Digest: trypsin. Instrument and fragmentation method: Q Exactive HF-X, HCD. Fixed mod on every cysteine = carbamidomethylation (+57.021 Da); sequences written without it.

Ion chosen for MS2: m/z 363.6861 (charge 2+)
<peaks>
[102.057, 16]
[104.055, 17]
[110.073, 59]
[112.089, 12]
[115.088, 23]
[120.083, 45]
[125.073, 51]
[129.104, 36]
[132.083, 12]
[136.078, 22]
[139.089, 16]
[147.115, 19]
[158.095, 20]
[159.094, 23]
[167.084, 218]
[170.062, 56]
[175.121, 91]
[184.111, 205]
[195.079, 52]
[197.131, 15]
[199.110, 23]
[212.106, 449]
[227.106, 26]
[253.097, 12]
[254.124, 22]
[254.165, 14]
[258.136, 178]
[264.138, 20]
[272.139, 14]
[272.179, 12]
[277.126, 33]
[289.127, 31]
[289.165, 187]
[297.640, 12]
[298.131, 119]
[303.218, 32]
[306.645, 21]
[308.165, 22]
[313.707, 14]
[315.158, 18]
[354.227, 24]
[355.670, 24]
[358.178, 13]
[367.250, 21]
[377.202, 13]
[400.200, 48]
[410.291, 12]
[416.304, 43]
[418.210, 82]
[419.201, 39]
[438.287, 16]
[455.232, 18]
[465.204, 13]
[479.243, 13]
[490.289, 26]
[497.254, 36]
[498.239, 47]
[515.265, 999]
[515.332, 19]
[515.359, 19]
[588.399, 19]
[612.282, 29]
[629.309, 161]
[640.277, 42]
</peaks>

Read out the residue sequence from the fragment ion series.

Precursor m/z 363.6861 at 2+ works out to 725.358 Da neutral mass.

Series: y; read from: C-terminus; start: water plus a proton (19.018):
y1 175.121: +156.103 = R
y(n) 289.165: +114.044 = a mass that would fit N, or G + G
y(n) 418.210: +129.045 = E
y(n) 515.265: +97.055 = P
y(n) 629.309: +114.044 = N
Difference between MH+ and the last y ion: 97.06 = P

Result: PNPE[gap 114.044]R, incomplete where a mass is shown.

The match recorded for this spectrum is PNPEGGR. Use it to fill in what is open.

- GG: calculated 114.043, observed 114.044
The whole peptide comes to 725.346 Da, against 725.358 measured.

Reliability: almost certain
Fragment annotation: y1 at 175.121, y3 at 289.165, y4 at 418.210, y5 at 515.265, y5++ at 258.136, y6 at 629.309, y6++ at 315.158, b2 at 212.106, y1-NH3 at 158.095, y3-NH3 at 272.139, y4-H2O at 400.200, y5-H2O at 497.254, y5-NH3 at 498.239, y6-NH3 at 612.282, y6-NH3++ at 306.645, b2-NH3 at 195.079, a2 at 184.111, int(PE-CO) at 199.110, int(PE) at 227.106, Imm-E at 102.057, Imm-R-NH3 at 112.089